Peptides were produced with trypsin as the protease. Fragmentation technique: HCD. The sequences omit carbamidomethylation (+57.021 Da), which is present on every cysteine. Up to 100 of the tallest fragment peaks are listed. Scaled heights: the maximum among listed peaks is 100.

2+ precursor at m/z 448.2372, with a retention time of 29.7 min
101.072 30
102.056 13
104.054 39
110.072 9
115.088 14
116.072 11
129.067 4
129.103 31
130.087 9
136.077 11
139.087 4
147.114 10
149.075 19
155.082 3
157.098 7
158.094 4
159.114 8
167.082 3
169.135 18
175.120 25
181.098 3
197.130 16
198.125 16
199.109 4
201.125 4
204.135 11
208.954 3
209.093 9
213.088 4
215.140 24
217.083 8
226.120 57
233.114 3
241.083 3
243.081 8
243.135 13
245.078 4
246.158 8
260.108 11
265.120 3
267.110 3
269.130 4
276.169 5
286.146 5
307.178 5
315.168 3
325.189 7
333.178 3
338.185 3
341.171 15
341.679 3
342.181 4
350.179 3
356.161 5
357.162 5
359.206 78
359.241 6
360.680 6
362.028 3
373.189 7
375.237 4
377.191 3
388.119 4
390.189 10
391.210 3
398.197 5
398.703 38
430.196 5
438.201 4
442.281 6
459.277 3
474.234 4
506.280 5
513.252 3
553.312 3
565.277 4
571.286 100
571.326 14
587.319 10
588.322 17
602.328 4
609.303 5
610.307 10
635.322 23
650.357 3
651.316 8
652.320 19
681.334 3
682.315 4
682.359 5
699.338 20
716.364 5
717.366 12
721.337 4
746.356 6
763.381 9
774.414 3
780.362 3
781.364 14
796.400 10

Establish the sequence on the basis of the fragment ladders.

The neutral mass of the precursor (m/z 448.2372, 2+) is 894.460 Da.

y series | from C-terminus | start H2O + H+ (19.018):
y1 175.120: +156.102 = R
y3 359.206: +184.086 = perhaps P + S (order unknown)
y4 474.234: +115.028 = D
y5 571.286: +97.052 = P
y7 796.400: +225.114 = perhaps P + Q (order unknown)
What is left from the last y ion to MH+: 99.07 = V

b ladder, starting at 1.007 for a proton, read from the N-terminus:
b2 197.130: +196.123 = perhaps P + V (order unknown)
b3 325.189: +128.059 = Q

From b 197.130, y 796.400 and the neutral mass: 97.06 = P

Combined: VPQPD<184.086>R. These steps give only the mass of each gap.

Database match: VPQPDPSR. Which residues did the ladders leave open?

Gap 184.086 -> PS (184.085)
The peptide's calculated mass is 894.456 Da.

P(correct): 0.99
Peaks accounted for: 101.072 is imm Q, 158.094 is y1-17, 169.135 is a2, 175.120 is y1, 197.130 is b2, 286.146 is y5^2, 307.178 is b3-18, 325.189 is b3, 341.171 is y6-18^2, 342.181 is y3-17, 350.179 is y6^2, 359.206 is y3, 390.189 is y7-17^2, 398.703 is y7^2, 438.201 is internal-PQPD, 474.234 is y4, 571.286 is y5, 681.334 is y6-18, 682.315 is y6-17, 796.400 is y7